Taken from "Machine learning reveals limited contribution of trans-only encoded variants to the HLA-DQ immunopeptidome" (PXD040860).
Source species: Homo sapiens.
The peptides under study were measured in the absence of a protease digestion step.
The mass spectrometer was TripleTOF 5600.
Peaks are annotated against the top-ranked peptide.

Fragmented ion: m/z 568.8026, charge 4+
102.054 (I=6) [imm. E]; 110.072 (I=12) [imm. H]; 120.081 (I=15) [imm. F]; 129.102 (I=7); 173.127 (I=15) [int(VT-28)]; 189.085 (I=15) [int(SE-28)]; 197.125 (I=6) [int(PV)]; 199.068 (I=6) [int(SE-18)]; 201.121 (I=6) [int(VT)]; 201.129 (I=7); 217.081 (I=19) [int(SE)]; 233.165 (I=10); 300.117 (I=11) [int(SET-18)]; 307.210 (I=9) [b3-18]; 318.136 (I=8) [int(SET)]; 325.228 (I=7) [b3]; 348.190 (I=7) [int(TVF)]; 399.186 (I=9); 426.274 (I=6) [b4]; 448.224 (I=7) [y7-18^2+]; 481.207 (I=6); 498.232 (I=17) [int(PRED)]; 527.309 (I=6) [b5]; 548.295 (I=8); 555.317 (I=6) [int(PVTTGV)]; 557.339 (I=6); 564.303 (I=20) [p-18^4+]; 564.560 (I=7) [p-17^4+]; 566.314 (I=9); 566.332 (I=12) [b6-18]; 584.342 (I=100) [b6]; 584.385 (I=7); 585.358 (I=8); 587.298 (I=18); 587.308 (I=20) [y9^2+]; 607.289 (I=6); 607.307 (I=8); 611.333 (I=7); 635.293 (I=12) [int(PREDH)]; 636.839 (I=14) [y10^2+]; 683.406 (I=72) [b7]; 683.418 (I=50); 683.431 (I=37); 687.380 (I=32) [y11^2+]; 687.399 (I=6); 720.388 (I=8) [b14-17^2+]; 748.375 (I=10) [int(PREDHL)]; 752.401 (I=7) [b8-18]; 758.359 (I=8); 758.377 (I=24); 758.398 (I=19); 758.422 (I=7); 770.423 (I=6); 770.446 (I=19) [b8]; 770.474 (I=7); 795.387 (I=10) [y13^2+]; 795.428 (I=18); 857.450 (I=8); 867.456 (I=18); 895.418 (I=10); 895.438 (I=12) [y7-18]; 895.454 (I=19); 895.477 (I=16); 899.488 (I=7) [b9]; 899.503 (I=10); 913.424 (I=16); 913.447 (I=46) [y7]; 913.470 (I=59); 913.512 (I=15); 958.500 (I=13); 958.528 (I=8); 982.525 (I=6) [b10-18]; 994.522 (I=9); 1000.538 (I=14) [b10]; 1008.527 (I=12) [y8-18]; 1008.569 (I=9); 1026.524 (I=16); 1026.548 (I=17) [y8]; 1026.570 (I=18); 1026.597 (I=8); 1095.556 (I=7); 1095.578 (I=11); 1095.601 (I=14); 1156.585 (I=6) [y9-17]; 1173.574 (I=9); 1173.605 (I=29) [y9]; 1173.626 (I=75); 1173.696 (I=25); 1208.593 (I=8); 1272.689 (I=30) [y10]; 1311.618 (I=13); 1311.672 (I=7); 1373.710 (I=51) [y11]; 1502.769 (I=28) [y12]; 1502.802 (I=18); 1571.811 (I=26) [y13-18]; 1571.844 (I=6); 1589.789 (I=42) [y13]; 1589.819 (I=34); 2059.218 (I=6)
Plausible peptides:
1. KPVTTGVSETVFLPREDHLF: 0.99
Chemical formula: C104H162N26O31
Calculated mass: 2271.1899 Da
Matched intensity: 52%
Bond coverage: 11 of 19
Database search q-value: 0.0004
Protein match: HLA class II histocompatibility antigen, DR alpha chain (HLA-DRA, P01903)
Location: 151-170
Protein's organism: Homo sapiens
Order not fixed by the main ion series: K1-V3, P14-F20